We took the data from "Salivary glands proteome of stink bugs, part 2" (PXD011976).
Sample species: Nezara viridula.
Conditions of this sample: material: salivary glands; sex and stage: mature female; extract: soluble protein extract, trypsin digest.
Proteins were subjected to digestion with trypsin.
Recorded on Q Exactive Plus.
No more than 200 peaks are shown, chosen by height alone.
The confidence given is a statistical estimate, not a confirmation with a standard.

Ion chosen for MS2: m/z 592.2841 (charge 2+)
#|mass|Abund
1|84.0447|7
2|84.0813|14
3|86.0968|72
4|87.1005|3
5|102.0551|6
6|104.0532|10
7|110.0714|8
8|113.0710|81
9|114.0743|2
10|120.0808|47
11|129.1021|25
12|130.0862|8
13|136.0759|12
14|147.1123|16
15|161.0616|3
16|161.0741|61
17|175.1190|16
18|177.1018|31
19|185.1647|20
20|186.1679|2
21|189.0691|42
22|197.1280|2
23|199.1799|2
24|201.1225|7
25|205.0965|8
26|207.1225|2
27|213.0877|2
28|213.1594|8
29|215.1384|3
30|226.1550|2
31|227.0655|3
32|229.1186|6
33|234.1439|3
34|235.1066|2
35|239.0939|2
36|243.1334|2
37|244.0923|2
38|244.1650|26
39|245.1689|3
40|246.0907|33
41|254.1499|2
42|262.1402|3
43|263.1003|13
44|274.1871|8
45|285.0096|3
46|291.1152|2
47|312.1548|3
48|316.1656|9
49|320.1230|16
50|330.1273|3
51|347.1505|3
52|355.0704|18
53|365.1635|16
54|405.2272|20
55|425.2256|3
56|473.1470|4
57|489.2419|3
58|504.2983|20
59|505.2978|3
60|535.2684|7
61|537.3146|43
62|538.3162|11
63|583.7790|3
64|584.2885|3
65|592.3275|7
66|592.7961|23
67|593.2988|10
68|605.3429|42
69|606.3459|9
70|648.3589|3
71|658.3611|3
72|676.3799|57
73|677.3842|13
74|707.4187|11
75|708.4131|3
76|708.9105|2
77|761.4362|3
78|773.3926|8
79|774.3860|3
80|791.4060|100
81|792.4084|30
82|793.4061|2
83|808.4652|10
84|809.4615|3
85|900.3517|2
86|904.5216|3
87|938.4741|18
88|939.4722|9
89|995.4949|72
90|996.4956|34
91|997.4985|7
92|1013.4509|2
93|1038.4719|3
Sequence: GMGFDATVMVR
Conf.: near certain
Other contenders: n/a
Chemical formula: C50H82N14O15S2 | Theoretical neutral mass: 1182.5525 Da | Mass error: +0.9 ppm | Backbone bonds with an ion: 9 of 10 | Source protein: thioredoxin-disulfide reductase (NADPH) (NEZAVI_LOCUS10906, A0A9P0MR66) | Organism: Nezara viridula | Precursor neutral mass: 1182.554 Da | Residues the ladder does not order: G1-M2
Peaks accounted for: y7+ at 791.41, y9+ at 995.49, a2+ at 161.07, y6+ at 676.38, immonium F at 120.08, y5+ at 605.34, b2+ at 189.07, y9+ 13C at 996.50, b3+ at 246.09, int GF-CO at 177.10, y7+ 13C at 792.41, y4+ at 504.30, y3+ at 405.23, y8+ at 938.47, y1+ at 175.12, int GFD at 320.12, y6+ 13C at 677.38, int FD at 263.10, immonium M at 104.05, y8+ 13C at 939.47, y5+ 13C at 606.35, int GF at 205.10, y7-H2O+ at 773.39, y2+ at 274.19, y9+ 13C2 at 997.50, int TV at 201.12, y4+ 13C at 505.30, y7-NH3+ at 774.39, y9-H2O++ at 489.24, y7+ 13C2 at 793.41, int FD-CO at 235.11